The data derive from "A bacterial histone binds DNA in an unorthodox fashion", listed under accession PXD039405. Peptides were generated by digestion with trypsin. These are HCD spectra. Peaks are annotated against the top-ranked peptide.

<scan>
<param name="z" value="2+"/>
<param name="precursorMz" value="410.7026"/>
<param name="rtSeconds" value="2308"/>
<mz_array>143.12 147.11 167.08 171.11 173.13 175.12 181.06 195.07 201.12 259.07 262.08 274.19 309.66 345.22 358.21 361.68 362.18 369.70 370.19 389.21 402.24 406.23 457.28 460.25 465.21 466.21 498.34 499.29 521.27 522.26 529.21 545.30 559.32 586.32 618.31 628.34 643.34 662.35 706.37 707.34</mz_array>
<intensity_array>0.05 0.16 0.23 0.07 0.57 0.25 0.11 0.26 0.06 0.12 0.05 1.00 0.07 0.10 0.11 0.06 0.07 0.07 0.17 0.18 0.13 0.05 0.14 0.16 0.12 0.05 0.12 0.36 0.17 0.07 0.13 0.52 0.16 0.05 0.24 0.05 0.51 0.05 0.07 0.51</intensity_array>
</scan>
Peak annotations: 175.12 -> y1 +R | 274.19 -> y2 +V | 389.21 -> y3 +D | 545.30 -> y5 +GV | 628.34 -> y6-64 | 259.07 -> b2-17 | 529.21 -> b5-18
Ranked matches: {"QM(+15.99)GVDVR": "99%"}
Error: -0.3 ppm | Explained intensity: 30% | Backbone bonds with an ion: 4 of 6 | Protein: Translation initiation factor IF-2 (infB, Q6MMS6) | Organism: Bdellovibrio bacteriovorus | Neutral mass: 819.391 Da | Order not fixed by the main ion series: Q1-M2, G3-V4